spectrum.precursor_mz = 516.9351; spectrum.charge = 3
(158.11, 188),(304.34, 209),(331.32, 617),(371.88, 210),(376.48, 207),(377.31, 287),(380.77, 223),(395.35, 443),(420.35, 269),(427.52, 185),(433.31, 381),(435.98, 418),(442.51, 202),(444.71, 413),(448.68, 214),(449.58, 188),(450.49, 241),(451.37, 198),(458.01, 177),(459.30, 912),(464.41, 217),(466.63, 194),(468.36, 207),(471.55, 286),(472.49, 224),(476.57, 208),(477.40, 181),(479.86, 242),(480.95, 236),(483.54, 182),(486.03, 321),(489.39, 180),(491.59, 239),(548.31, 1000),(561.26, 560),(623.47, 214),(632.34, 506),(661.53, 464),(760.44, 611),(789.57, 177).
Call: [iTRAQ8plex]-DQLQQAQEER (confidence 0.99)
Monoisotopic mass: 1547.7847 Da; Precursor mass error: -0.8 ppm; Explained intensity: 53%; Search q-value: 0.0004; Protein: GRIP1-associated protein 1 (Gripap1, Q9JHZ4); Neutral mass: 1547.783 Da; Residues the ladder does not order: E9-R10
Fragment ions:
| m/z | ion |
|---|---|
| 548.31 | b2 |
| 459.30 | b5^2+ |
| 760.44 | y6 |
| 561.26 | y4 |
| 632.34 | y5 |
| 661.53 | b3 |
| 444.71 | y7^2+ |
| 433.31 | y3 |
| 486.03 | b6-18^2+ |
| 420.35 | b1 |
| 450.49 | b5-18^2+ |
| 380.77 | y6^2+ |
| 623.47 | b8^2+ |
| 371.88 | y6-18^2+ |
| 304.34 | y2 |
| 789.57 | b4 |

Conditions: Sample species: Rattus rattus. Digestion: trypsin. Fragmentation: CID; instrument: LTQ Orbitrap Velos. Fragment m/z values are accurate only to about 0.5.